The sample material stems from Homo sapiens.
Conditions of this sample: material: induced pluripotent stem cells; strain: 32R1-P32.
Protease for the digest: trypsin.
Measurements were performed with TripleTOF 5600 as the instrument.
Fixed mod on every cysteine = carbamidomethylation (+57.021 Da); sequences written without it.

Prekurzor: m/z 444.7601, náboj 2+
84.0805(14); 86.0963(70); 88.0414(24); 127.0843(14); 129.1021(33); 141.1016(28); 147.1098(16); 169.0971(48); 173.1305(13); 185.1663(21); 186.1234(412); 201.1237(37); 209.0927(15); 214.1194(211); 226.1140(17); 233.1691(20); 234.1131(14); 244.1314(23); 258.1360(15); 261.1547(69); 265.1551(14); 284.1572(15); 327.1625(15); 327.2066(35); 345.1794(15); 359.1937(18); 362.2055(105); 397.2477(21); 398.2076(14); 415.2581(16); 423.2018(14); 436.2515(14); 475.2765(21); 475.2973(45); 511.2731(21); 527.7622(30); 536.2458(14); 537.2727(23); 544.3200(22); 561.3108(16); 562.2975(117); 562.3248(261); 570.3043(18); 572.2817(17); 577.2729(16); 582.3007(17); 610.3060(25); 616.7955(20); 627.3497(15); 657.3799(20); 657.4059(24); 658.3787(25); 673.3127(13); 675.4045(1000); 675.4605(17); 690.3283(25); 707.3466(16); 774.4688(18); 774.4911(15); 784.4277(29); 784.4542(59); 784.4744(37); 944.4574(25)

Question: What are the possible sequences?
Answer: NVLSLTNK
Certainty: 0.99

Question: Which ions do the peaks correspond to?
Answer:
  261.1547 y2+
  362.2055 y3+
  562.3248 y5+
  675.4045 y6+
  774.4688 y7+
  214.1194 b2+
  327.2066 b3+
  129.1021 y1-H2O+
  244.1314 y2-NH3+
  345.1794 y3-NH3+
  657.4059 y6-H2O+
  658.3787 y6-NH3+
  186.1234 a2+
  436.2515 p-NH3++
  173.1305 internal-LS-CO
  201.1237 internal-LS
  415.2581 internal-LSLT
  84.0805 imm K-NH3
  86.0963 imm L/I

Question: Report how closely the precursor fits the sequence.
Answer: Taking 444.7611 as the calculated m/z, the error equals -2.2 ppm.

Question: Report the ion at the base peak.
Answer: The peak at m/z 675.4045 belongs to y6+, i.e. the last 6 residues (LSLTNK), charge 1+.